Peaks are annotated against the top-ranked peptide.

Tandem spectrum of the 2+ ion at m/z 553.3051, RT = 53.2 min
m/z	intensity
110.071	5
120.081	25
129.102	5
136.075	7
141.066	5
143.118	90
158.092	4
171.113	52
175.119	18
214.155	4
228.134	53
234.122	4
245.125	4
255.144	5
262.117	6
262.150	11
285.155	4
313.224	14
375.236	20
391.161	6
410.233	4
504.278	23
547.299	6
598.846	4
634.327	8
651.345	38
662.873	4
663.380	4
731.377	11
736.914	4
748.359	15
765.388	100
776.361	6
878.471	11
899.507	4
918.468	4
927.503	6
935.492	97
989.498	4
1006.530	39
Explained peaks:
y1 +R: 175.12
y2 +S: 262.15
y3 +L: 375.24
y4 +E: 504.28
y5 +F: 651.35
y6 +N: 765.39
y7 +I: 878.47
y8 +G: 935.49
y9 +A: 1006.53
b2 +VA: 171.11
b3 +G: 228.13
b7: 731.38
y1-NH3: 158.09
y2-NH3: 245.13
y5-NH3: 634.33
y6-NH3: 748.36
y8-NH3: 918.47
y9-NH3: 989.50
a2: 143.12
internal NF-CO: 234.12
internal NF: 262.12
internal GIN: 285.16
internal NFE: 391.16
Imm-F: 120.08
Putative IDs: {"VAGINFELSR": 0.99}
Modified residues: none; Elemental formula: C49H80N14O15; Error: +2.6 ppm; Matched intensity: 88%; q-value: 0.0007; Precursor neutral mass: 1104.596 Da; Peptide ends: one end was not made by the enzyme

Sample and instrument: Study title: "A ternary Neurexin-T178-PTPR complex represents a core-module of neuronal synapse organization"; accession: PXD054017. Species listed for the study: Mus musculus and Rattus norvegicus. Digestion of the proteins employed trypsin.